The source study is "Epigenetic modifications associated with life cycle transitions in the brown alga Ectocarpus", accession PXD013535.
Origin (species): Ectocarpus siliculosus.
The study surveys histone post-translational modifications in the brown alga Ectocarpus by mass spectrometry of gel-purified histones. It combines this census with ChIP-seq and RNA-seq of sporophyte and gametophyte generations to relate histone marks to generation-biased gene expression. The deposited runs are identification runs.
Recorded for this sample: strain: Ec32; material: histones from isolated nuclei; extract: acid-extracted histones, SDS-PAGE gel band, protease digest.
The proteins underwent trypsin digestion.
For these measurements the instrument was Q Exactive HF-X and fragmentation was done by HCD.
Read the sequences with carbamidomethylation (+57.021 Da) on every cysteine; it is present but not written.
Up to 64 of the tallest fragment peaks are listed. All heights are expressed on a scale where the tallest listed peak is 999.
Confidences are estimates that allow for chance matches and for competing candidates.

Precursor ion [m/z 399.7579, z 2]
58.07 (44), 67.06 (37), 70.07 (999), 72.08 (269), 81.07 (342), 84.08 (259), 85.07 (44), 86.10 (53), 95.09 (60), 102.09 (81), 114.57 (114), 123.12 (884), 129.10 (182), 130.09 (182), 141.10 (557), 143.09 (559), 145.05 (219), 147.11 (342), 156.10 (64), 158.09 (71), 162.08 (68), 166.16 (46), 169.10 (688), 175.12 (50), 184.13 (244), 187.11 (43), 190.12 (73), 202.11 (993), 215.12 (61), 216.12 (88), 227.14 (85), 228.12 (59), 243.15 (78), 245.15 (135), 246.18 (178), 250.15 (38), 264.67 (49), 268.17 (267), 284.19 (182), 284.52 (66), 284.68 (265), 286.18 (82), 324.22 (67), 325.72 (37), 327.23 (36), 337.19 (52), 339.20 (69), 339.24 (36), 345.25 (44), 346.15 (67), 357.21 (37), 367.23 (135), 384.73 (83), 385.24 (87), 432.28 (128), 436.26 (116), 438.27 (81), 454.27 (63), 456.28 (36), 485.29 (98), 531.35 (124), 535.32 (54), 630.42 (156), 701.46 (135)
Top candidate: PAVVSVVK
Confidence: 0.99
Elemental formula: C37H67N9O10
Mass error: +0.2 ppm
Matched intensity: 46%
Backbone bonds with an ion: 7 of 7
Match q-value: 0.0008
Neutral mass: 797.501 Da
Residues the ladder does not order: none
Labelled peaks:
- imm. P, 70.07
- b2, 169.10
- a2, 141.10
- y1, 147.11
- imm. V, 72.08
- b3, 268.17
- imm. K-NH3, 84.08
- y1-H2O, 129.10
- y1-NH3, 130.09
- y2, 246.18
- y6, 630.42
- y7, 701.46
- b4, 367.23
- y4, 432.28
- y5, 531.35
- b5-H2O, 436.26
- int(VVS), 286.18
- b5, 454.27
- b6-H2O, 535.32
- y3, 345.25
- int(VS), 187.11
- b3-H2O, 250.15
- a4, 339.24